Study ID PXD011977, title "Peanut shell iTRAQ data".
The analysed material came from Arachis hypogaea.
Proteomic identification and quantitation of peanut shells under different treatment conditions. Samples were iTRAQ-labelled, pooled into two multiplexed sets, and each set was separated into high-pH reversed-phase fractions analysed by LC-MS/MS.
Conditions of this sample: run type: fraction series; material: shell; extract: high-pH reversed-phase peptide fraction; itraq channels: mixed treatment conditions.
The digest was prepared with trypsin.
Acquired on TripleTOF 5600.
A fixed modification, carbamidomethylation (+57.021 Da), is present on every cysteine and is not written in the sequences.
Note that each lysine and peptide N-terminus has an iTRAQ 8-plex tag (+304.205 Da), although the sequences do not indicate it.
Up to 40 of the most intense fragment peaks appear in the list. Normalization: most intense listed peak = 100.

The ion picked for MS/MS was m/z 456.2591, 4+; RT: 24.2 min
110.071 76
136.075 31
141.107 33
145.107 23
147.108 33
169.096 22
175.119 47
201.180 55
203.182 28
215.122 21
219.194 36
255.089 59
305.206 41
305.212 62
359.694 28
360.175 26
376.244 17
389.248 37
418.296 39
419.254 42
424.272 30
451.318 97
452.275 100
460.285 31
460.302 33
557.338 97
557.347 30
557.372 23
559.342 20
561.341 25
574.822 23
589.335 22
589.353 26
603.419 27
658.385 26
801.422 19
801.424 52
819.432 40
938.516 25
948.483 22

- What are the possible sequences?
  FHETFVTVPATIR - 99%

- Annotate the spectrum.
  b1 (452.28) | y5 (557.34) | H immonium (110.07) | whole tag (305.21) | y1 (175.12) | b4 (819.43) | y3 (389.25) | y4 (460.29) | b3++ (359.69) | a2 (561.34) | b2 (589.34) | b5-H2O (948.48) | b4-H2O (801.42)

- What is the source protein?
  Peroxidase (Ahy_B05g079661, A0A444ZAI4), residues 49 to 61; number of other genes with the same peptide: 1.

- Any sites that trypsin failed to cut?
  No missed cleavages.

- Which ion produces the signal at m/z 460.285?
  The annotation at m/z 460.285 is y4, which stands for the last 4 residues (ATIR), charge 1+.

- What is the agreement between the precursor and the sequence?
  Since the calculated m/z is 456.2596, the error works out to -1.0 ppm.